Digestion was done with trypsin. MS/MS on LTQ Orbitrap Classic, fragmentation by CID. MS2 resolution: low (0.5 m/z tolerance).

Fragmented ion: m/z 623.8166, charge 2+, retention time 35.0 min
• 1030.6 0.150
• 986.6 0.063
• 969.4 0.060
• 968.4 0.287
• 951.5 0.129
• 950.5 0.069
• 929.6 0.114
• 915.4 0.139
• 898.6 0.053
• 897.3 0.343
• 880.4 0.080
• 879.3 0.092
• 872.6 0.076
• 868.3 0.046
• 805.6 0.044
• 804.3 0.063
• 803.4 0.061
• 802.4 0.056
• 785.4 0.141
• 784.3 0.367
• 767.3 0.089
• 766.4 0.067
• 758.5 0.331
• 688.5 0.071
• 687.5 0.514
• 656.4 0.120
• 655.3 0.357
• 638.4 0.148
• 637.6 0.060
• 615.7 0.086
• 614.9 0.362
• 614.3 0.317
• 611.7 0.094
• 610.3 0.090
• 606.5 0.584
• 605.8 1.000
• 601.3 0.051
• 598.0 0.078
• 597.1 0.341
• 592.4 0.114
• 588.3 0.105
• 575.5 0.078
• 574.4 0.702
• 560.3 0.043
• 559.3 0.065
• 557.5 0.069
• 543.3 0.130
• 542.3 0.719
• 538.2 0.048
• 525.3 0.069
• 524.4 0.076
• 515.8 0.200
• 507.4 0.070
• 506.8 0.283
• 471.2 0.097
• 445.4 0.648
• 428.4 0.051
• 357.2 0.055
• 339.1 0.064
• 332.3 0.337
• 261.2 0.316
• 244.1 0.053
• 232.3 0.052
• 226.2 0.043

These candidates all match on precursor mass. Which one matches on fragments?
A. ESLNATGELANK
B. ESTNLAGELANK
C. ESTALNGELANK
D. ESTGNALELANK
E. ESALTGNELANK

Option D, ESTGNALELANK. Per candidate, the matched b and y ions number 11 for A, 11 for B, 11 for C, 15 for D and 11 for E.

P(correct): 0.99
Matched peaks:
  244.1 y2-NH3
  261.2 y2
  332.3 y3
  357.2 b4-H2O
  445.4 y4
  471.2 b5-H2O
  515.8 y10²⁺
  542.3 b6-H2O
  560.3 b6
  574.4 y5
  575.5 y5 13C
  614.9 precursor-H2O²⁺
  687.5 y6
  688.5 y6 13C
  758.5 y7
  802.4 b8
  872.6 y8
  915.4 b9
  929.6 y9
  968.4 b10-H2O
  986.6 b10
  1030.6 y10